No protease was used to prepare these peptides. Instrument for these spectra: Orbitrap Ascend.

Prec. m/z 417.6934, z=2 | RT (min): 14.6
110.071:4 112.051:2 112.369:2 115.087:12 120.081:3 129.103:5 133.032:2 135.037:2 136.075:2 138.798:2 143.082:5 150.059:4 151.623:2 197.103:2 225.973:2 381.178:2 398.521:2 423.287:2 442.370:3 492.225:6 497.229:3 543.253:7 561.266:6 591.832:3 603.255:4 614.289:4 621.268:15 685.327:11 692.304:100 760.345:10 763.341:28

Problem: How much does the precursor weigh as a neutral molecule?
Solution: Applying (m/z − 1.00728) × 2 yields 833.372 Da.

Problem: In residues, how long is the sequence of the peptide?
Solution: 8 residues long.

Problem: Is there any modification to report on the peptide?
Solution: No, none to report.

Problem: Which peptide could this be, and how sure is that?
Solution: AAAERGEM, probability 0.99

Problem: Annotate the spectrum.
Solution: a2 (115.087), b2 (143.082), y1 (150.059), y4 (492.225), y5-H2O (603.255), y5 (621.268), b7 (685.327), y6 (692.304), y7 (763.341)

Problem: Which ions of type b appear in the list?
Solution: b2 and b7.

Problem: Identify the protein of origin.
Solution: AT-rich interactive domain-containing protein 1A (ARID1A, O14497), residues 43 to 50.

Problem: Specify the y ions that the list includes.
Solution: y1, y4, y5, y6 and y7.

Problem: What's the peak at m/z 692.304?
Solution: The annotation at m/z 692.304 is y6, which stands for the last 6 residues (AERGEM), charge 1+.